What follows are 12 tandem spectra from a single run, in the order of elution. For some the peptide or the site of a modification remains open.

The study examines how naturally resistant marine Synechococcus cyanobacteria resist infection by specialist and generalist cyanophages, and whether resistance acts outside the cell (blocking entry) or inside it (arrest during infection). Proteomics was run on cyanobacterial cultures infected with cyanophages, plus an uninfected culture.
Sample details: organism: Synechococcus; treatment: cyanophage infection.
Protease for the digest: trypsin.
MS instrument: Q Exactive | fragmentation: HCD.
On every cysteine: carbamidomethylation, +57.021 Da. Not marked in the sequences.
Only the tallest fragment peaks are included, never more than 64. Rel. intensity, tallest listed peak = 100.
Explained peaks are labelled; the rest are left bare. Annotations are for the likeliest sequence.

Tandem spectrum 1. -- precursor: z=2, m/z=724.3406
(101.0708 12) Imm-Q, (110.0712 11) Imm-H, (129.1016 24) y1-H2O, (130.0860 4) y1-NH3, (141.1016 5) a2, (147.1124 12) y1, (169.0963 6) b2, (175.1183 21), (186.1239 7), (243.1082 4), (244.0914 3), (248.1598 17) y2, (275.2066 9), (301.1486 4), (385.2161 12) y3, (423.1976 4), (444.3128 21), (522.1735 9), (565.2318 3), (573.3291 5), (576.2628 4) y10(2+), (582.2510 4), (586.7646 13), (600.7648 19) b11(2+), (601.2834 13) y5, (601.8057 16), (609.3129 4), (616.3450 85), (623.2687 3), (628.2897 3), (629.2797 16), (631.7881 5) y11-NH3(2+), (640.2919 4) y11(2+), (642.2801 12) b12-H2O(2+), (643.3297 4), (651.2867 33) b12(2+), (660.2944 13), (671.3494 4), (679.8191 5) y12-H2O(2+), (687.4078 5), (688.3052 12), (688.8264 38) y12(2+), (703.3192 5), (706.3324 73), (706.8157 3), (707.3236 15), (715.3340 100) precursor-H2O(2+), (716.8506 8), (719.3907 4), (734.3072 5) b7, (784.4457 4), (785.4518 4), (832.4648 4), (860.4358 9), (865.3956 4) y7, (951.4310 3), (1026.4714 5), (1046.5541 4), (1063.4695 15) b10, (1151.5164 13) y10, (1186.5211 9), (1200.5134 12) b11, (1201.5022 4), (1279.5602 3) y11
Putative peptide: APQSQAEISEHTK and a sodium ion in place of a proton (+21.982 Da), position not fixed by the fragments
Probability correct: 0.90
Close rivals: none

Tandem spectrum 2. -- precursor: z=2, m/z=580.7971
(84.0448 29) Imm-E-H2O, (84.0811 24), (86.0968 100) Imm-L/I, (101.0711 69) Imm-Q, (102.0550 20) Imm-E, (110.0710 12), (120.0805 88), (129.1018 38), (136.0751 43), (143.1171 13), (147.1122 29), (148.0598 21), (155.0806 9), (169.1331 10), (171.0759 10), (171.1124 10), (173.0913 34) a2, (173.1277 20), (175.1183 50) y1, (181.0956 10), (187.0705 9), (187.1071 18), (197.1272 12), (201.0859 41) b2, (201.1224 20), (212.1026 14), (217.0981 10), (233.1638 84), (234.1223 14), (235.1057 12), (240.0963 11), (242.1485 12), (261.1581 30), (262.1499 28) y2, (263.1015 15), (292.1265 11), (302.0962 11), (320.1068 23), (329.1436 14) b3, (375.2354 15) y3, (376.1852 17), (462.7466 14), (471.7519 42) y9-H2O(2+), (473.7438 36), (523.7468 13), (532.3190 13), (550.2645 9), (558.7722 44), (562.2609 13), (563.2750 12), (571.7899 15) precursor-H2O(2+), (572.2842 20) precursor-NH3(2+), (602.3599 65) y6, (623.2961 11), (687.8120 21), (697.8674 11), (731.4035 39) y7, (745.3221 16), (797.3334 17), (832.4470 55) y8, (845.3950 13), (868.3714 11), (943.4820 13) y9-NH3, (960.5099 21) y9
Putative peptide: AEQTQ(deam)GGLISR
Probability correct: 0.99
Close rivals: none

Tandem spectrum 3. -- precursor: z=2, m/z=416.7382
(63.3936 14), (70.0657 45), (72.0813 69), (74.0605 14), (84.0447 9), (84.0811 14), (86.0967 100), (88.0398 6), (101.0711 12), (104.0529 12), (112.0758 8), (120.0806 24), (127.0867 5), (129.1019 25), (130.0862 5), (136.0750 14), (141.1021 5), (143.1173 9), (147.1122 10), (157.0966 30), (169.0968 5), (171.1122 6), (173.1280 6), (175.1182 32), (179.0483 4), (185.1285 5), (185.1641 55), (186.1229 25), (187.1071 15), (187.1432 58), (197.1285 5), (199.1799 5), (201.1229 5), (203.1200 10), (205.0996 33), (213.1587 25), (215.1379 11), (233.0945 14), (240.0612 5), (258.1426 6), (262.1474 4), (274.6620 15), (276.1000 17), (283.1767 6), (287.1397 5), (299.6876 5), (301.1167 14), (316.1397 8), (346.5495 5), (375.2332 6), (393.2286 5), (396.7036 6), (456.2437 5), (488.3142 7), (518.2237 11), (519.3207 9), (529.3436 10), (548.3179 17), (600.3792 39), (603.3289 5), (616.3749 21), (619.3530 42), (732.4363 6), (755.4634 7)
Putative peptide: none found

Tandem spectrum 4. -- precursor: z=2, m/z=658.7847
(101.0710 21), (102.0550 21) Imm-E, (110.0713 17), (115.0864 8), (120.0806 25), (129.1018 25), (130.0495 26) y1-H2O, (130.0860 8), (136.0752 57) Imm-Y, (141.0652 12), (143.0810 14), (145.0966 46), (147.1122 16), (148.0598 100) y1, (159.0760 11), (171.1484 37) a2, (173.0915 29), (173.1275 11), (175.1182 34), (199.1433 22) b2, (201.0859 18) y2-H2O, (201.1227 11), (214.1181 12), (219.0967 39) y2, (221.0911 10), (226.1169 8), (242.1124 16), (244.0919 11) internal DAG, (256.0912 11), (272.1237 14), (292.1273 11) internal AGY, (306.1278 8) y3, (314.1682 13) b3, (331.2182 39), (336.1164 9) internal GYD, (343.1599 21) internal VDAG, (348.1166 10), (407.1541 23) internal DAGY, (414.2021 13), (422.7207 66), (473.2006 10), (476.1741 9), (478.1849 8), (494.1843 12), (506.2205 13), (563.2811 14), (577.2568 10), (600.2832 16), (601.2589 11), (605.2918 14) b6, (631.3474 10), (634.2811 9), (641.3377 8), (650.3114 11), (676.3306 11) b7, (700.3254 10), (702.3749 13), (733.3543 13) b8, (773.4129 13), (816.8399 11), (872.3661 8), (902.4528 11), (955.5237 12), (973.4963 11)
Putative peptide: VVDAGYAGYDSAE
Probability correct: 0.99
Close rivals: none

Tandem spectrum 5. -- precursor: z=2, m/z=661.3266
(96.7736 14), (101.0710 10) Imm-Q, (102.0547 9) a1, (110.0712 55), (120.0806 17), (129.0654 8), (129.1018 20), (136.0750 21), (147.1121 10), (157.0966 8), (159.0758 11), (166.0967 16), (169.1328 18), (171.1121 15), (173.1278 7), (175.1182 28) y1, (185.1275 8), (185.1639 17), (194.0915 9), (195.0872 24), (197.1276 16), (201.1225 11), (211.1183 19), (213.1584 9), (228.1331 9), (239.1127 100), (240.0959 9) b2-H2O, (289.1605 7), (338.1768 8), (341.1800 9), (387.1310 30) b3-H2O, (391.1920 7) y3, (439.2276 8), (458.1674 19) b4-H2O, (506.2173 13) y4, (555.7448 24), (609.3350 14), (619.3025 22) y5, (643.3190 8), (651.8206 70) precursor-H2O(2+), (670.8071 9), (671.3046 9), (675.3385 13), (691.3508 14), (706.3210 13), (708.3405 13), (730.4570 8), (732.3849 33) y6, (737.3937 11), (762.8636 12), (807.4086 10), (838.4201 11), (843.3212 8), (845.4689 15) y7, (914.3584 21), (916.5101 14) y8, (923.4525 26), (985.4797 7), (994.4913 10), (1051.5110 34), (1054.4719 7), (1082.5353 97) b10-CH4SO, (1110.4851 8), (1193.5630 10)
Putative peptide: EQM(ox)ALLLDESR as its M+1 isotope
Probability correct: 0.99
Close rivals: none

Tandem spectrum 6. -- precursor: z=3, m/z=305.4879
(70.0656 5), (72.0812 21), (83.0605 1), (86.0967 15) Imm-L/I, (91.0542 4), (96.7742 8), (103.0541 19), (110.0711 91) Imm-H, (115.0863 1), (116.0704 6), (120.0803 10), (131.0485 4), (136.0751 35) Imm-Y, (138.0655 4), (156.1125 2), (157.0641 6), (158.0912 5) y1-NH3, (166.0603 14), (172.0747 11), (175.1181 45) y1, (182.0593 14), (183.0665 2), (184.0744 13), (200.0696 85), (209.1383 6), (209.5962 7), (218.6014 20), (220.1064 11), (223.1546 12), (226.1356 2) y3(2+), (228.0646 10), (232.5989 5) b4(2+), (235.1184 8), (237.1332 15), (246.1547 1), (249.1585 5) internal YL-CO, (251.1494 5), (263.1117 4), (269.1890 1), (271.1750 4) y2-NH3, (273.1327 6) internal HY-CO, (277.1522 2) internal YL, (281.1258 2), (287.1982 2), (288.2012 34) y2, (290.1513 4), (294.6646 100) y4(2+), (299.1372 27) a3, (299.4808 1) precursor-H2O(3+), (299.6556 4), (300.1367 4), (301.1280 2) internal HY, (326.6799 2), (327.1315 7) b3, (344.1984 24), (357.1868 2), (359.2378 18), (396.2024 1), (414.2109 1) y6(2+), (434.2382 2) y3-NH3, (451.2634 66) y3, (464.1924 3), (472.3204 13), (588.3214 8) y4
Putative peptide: SE(-h2o)QHYLR
Probability correct: 0.75
Close rivals: S(-h2o)EQHYLR (prob. 0.10)
Localization is not certain.

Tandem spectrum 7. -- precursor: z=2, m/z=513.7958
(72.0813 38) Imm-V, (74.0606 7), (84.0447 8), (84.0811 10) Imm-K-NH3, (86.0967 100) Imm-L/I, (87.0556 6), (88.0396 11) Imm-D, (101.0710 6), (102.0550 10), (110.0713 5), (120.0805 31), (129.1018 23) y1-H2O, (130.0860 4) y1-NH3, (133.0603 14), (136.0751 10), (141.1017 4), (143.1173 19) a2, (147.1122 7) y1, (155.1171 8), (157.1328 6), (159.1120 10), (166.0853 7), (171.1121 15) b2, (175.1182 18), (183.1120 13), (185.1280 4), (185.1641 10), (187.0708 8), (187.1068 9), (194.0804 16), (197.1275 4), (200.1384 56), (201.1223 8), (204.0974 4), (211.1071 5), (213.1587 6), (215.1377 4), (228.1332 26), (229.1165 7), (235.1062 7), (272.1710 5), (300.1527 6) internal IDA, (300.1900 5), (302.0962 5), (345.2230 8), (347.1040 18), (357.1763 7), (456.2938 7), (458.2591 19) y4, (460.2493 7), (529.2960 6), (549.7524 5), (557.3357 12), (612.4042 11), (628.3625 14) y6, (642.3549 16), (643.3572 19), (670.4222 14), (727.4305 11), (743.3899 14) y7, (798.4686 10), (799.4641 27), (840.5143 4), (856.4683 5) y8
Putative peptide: GLIDAVPVDK
Probability correct: 0.85
Close rivals: none

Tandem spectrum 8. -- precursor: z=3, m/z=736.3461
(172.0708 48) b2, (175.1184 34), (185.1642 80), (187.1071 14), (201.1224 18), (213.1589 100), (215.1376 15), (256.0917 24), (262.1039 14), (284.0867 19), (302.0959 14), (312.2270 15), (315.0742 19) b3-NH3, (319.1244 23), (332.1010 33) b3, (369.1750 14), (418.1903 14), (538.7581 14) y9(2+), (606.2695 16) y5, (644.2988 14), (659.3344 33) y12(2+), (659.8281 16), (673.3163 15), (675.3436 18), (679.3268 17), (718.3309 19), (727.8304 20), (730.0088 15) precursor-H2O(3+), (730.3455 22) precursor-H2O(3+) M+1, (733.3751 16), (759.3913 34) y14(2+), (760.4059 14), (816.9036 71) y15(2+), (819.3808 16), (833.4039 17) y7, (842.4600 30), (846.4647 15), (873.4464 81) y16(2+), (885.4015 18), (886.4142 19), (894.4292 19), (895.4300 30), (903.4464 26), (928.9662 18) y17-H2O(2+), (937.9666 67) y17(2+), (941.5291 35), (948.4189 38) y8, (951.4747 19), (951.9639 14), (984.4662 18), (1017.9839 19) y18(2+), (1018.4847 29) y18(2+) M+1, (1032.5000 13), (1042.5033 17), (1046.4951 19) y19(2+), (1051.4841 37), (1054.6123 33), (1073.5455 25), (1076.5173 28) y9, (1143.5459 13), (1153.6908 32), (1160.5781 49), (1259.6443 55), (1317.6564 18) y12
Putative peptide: NGCEIDSIGAIKDNLSDEQK as its M+1 isotope
Probability correct: 0.99
Close rivals: none

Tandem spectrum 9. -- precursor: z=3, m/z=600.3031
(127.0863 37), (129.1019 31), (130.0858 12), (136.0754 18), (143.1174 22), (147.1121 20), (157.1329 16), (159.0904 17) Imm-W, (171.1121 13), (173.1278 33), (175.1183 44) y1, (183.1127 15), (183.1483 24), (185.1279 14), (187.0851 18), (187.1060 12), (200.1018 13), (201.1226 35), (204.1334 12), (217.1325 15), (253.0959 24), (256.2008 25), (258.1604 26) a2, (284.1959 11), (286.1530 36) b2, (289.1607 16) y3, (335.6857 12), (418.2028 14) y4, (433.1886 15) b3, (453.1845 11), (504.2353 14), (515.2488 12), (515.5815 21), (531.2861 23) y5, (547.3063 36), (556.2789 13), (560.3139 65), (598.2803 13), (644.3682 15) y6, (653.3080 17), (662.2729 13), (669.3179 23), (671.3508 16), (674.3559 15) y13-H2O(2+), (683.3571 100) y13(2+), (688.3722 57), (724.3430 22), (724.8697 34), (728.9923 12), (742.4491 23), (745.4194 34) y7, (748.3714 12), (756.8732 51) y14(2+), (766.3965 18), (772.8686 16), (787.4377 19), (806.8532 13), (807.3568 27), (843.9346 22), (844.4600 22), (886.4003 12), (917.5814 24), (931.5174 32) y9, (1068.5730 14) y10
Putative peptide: VWM(ox)PEAHSVTLLEGGR as its M+1 isotope
Probability correct: 0.99
Close rivals: none

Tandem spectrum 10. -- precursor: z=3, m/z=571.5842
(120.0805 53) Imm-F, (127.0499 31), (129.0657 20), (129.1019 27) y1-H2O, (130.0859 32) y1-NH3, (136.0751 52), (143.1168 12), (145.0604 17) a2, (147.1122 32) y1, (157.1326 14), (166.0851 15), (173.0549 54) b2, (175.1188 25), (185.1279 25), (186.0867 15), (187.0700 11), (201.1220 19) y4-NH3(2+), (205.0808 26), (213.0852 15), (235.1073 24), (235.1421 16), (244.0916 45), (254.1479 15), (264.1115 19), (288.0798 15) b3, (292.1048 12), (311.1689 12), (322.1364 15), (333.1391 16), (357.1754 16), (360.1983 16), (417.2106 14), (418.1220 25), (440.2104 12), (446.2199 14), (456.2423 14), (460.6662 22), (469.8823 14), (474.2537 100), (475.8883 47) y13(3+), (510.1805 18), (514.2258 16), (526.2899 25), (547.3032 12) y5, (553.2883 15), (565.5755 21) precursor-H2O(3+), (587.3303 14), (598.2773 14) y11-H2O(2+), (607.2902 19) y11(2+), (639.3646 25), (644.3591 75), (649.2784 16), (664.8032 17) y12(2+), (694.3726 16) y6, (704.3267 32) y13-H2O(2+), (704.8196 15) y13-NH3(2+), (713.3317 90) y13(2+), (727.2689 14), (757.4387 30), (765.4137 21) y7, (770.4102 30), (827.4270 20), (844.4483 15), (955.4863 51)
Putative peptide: GDDPDAPELAFEASLK, carrying a potassium ion in place of a proton (+37.956 Da) at an undetermined site
Probability correct: 0.90
Close rivals: none

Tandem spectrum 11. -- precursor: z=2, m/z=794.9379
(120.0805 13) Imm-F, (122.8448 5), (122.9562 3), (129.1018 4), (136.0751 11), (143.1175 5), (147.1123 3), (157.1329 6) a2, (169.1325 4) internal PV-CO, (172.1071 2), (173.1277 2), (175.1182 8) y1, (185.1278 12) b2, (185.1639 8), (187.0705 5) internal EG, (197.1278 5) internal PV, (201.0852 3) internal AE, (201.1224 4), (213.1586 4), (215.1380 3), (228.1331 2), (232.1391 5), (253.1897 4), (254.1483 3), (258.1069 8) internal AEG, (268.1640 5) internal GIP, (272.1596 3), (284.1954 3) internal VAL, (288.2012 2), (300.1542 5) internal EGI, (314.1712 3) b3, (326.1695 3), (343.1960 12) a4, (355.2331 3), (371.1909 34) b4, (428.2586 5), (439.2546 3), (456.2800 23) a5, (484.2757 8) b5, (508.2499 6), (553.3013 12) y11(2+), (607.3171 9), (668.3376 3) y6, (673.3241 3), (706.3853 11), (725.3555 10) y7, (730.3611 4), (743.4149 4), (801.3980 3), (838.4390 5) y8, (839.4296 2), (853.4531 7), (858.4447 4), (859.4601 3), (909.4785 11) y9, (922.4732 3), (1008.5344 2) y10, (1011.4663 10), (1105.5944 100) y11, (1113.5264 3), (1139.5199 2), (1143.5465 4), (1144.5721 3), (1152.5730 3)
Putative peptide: IAEGIPVALGSAFTSR
Probability correct: 0.99
Close rivals: none

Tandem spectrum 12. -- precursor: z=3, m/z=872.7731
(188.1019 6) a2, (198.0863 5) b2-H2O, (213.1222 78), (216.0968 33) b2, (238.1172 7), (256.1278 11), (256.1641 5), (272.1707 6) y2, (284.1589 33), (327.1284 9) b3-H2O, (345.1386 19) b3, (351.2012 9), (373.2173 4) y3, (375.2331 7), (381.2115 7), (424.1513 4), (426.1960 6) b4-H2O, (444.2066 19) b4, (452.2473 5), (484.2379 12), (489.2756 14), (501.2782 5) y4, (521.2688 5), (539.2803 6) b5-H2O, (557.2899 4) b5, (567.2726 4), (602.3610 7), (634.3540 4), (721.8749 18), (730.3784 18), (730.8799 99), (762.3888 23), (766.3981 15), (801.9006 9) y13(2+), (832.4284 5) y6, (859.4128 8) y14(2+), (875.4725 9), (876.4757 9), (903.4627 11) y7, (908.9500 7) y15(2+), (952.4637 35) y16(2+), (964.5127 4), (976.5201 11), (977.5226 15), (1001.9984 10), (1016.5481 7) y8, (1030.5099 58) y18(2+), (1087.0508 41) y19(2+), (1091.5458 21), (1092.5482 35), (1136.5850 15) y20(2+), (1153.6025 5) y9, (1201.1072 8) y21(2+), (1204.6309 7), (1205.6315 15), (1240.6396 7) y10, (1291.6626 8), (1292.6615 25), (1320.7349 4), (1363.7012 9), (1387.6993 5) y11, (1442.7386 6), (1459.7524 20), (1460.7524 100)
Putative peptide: NTEVLGVSVDSQFSHLAW(diox)IQTPR
Probability correct: 0.90
Close rivals: none